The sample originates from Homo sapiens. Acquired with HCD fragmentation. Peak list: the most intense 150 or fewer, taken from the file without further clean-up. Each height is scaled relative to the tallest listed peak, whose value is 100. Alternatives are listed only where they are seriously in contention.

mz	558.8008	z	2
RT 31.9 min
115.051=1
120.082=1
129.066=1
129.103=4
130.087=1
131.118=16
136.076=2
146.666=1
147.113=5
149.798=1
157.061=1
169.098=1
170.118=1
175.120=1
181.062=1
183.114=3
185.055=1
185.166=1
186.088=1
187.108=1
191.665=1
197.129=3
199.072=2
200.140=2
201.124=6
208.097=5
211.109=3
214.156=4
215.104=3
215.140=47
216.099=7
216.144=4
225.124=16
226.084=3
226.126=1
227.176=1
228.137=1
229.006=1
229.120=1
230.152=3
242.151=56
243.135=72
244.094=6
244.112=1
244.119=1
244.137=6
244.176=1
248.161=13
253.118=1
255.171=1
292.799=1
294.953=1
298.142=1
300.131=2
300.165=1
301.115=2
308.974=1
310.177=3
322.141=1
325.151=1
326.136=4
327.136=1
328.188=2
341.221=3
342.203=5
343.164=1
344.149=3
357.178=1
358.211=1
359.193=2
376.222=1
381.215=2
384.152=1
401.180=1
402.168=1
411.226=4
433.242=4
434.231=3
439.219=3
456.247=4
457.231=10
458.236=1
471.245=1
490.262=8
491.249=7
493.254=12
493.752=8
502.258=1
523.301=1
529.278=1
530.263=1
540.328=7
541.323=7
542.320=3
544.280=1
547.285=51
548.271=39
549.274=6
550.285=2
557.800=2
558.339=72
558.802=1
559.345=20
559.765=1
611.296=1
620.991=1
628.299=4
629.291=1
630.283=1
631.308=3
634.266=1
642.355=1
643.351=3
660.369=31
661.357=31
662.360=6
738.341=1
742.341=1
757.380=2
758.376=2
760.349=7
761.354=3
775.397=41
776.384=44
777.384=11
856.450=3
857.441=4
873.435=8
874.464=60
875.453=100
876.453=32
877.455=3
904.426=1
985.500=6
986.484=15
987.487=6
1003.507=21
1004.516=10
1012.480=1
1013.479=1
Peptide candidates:
1) IQ[Deamidated]VDIGGGQTK (99%)
Calculated monoisotopic mass: 1115.5823 Da; Error: +4.3 ppm; Intensity explained: 45%; Bonds covered: 10 of 10; Protein: Endoplasmic reticulum chaperone BiP (HSPA5, P11021); Location: 128-138; Order not shown by the fragments: none
Peak annotations: y1 +K 147.113; y2 +T 248.161; y3 +Q 376.222; y4 +G 433.242; y5 +G 490.262; y6 +G 547.285; y7 +I 660.369; y8 +D 775.397; y9 +V 874.464; y10 +Q[Deamidated] 1003.507; y10^2 502.258; b2 +IQ[Deamidated] 243.135; b3 +V 342.203; b4 +D 457.231; y1-H2O 129.103; y1-NH3 130.087; y2-H2O 230.152; y3-H2O 358.211; y3-NH3 359.193; y6-H2O 529.278; y6-NH3 530.263; y7-H2O 642.355; y8-H2O 757.380; y9-H2O 856.450; y9-NH3 857.441; y10-H2O 985.500; y10-NH3 986.484; y10-H2O^2 493.254; b2-H2O 225.124; b4-H2O 439.219; a2 215.140; parent-NH3^2 550.285; parent^2 558.802; internal GG 115.051; internal GQ 186.088; internal VD-CO 187.108; internal Q[Deamidated]V-CO 201.124; internal VD 215.104; internal IGG 228.137; internal Q[Deamidated]V 229.120; internal GGGQ 300.131; internal VDI 328.188; internal DIGG 343.164; internal Q[Deamidated]VD 344.149; a2 13C 216.144; b2-H2O 13C 226.126; b4 13C 458.236; y10-H2O^2 13C 493.752; y10-NH3 13C 987.487; y10 13C 1004.516